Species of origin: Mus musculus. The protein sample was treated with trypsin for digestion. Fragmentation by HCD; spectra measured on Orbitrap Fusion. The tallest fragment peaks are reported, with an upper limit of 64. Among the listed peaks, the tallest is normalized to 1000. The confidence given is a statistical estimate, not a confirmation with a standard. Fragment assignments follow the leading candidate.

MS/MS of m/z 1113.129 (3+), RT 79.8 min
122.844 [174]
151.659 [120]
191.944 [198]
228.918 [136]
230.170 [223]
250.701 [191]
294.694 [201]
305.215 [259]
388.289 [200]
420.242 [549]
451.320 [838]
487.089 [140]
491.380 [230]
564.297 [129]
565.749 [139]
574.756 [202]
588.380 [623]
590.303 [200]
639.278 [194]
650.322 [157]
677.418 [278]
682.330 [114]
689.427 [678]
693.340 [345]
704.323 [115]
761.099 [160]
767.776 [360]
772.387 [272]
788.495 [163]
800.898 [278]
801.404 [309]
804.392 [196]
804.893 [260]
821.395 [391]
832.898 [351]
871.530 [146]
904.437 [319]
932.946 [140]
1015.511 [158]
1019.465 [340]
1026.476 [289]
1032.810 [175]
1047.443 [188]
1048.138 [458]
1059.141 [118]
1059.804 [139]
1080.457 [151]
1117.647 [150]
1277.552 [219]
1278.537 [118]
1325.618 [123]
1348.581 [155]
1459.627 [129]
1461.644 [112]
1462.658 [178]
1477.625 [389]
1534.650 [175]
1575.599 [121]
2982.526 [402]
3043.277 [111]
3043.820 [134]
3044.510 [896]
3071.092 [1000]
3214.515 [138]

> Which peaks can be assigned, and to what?
451.320,y1
588.380,y2
294.694,y2++
689.427,y3
788.495,y4
590.303,y7++
420.242,b1
564.297,b3
693.340,b4
821.395,b5
1575.599,b11
871.530,y5-CH4SO
682.330,y9-H3PO4++
804.392,y11-H3PO4++
832.898,y12-H3PO4++
932.946,y14-H3PO4++
904.437,b6-H3PO4
1019.465,b7-H3PO4
1277.552,b9-H3PO4
1348.581,b10-H3PO4
1477.625,b11-H3PO4
1534.650,b12-H3PO4
1080.457,p-H3PO4+++
305.215,intact tag
804.893,y11-H3PO4++ iso1

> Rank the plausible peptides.
- [TMTpro]-DGSEQT[Phospho]DEEAEGPFS[Phospho]DDEM[Oxidation]VTHK[TMTpro], probability 0.99

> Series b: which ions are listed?
b1, b3, b4, b5 and b11.

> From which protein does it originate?
Receptor expression-enhancing protein 3 (Reep3, Q99KK1), residues 195 to 217.

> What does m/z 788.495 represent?
The ion y4 gives the peak at m/z 788.495; it corresponds to the last 4 residues (VTHK), charge 1+.